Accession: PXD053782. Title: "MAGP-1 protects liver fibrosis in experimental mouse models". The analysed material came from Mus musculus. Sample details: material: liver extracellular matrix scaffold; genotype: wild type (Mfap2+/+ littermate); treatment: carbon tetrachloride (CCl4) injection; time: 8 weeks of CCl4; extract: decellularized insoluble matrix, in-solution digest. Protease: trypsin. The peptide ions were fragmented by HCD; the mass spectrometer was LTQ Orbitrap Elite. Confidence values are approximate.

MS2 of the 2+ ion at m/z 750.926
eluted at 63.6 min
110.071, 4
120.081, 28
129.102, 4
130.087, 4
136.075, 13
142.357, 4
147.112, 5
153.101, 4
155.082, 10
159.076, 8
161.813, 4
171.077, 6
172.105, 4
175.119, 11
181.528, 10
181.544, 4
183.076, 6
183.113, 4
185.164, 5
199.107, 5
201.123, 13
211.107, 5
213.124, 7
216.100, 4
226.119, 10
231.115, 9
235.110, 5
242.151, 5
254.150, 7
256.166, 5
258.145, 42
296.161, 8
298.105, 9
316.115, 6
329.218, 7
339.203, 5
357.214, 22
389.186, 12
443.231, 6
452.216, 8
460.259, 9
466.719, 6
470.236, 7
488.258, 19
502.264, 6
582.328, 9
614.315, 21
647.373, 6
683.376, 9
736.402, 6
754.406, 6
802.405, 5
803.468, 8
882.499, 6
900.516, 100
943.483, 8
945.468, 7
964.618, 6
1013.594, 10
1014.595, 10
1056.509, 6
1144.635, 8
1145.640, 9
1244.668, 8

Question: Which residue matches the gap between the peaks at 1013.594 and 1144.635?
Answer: Subtraction gives 131.041, which matches the residue mass of methionine (M) (131.040).

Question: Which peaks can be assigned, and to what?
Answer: 147.112 (y1 +K), 647.373 (y6), 803.468 (y8 +GV), 900.516 (y9 +P), 1013.594 (y10 +I), 1144.635 (y11 +M), 159.076 (b2 +TG), 258.145 (b3 +V), 357.214 (b4 +V), 488.258 (b5 +M), 129.102 (y1-H2O), 130.087 (y1-NH3), 201.123 (y2-NH3), 882.499 (y9-H2O), 339.203 (b4-H2O), 470.236 (b5-H2O), 329.218 (a4), 460.259 (a5), 155.082 (internal PG), 216.100 (internal SQ), 231.115 (internal VM), 242.151 (internal QL), 254.150 (internal PGV), 256.166 (internal GVV), 582.328 (internal PGVSQL), 1014.595 (y10 isotope), 1145.640 (y11 isotope)

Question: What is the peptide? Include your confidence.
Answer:
* TGVVMIPGVSQLTAK	near certain, 99%

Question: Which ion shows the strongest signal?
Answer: Ion y9 is the peak at m/z 900.516: the last 9 residues (PGVSQLTAK), charge 1+.

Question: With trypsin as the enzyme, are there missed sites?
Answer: No missed sites.